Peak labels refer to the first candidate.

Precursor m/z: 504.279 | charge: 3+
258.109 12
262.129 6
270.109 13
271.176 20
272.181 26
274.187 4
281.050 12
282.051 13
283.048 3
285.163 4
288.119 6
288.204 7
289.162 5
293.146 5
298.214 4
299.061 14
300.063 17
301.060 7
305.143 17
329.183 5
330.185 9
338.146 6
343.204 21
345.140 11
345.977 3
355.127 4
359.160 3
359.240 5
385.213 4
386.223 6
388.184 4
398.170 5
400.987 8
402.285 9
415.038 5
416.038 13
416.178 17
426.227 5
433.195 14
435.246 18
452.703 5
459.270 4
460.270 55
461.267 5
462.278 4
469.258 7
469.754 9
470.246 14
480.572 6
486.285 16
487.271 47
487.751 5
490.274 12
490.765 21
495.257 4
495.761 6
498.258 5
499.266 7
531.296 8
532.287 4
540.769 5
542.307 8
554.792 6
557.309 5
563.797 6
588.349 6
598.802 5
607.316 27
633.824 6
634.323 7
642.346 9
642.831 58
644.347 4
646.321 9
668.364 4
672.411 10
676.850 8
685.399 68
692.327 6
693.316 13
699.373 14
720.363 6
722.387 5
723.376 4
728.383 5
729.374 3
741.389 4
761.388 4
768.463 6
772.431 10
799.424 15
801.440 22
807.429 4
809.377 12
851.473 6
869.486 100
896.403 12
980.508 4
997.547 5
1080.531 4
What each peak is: 869.486 is y8; 685.399 is y6; 642.831 is y12^2+; 607.316 is y11^2+; 490.765 is y9-NH3^2+; 343.204 is y6^2+; 435.246 is y8^2+; 416.178 is internal ASEQ; 699.373 is y13^2+; 270.109 is internal ASE-H2O; 490.274 is y9-H2O^2+; 345.140 is internal SEQ; 772.431 is y7; 402.285 is y3; 642.346 is b6; 634.323 is y12-NH3^2+; 633.824 is y12-H2O^2+; 563.797 is y10^2+; 588.349 is y5; 851.473 is y8-H2O; 288.119 is internal ASE; 554.792 is y10-H2O^2+; 598.802 is y11-NH3^2+; 997.547 is y9; 980.508 is b10; 298.214 is b3
Sequence: LLASEQPSPGEVRK
How sure: 99%
Modifications: none
Calculated monoisotopic mass: 1509.8151 Da
Bond coverage: 11 of 13
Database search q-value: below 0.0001
Organism: Myxococcus xanthus
Observed mass: 1509.815 Da
Stretches of unproven order: V12-K14

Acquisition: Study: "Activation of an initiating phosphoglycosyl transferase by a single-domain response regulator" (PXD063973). Sample: Myxococcus xanthus DK 1622. Sample conditions: strain: DK1622 background; material: cells. Digestion protease: trypsin. Setup: Orbitrap Exploris 480, HCD.